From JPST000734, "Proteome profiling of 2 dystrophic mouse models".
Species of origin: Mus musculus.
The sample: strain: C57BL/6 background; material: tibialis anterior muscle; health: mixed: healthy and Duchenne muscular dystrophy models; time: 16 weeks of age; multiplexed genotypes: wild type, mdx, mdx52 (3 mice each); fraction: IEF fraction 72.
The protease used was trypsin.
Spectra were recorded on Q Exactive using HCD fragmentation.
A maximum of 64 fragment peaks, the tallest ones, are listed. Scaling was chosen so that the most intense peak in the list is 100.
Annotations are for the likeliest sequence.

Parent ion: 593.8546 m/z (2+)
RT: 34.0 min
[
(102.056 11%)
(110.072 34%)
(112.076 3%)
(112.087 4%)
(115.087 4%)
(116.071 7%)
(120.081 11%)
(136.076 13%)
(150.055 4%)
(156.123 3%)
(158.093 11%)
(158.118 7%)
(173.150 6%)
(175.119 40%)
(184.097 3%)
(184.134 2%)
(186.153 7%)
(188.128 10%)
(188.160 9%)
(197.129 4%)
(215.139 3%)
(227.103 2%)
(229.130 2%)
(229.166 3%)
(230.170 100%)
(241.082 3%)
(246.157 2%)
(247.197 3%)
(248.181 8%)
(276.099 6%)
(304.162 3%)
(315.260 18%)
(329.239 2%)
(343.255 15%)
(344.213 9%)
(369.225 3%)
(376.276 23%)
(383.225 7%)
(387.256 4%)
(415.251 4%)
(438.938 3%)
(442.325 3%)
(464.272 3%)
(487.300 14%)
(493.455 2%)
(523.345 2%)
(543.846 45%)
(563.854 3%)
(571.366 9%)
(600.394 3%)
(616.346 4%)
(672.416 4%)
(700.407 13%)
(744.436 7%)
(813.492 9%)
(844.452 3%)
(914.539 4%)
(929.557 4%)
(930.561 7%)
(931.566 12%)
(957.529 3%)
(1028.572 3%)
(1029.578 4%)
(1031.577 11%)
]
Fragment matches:
- 102.056: imm E
- 112.087: imm R-17
- 158.093: y1-17
- 175.119: y1
- 229.130: y2-17
- 230.170: tag ion
- 246.157: y2
- 315.260: a1
- 343.255: b1
- 487.300: y4
- 571.366: b2
- 616.346: y5
- 672.416: a3
- 700.407: b3
- 813.492: b4
- 844.452: y6
Proposed sequence: (tmt)-IK(succ)ELQAR
ID confidence: 0.45
Also possible: (tmt)-LK(succ)ELQAR (confidence 0.45)
The I/L forms fit the peaks equally well.
Neutral mass: 1185.695 Da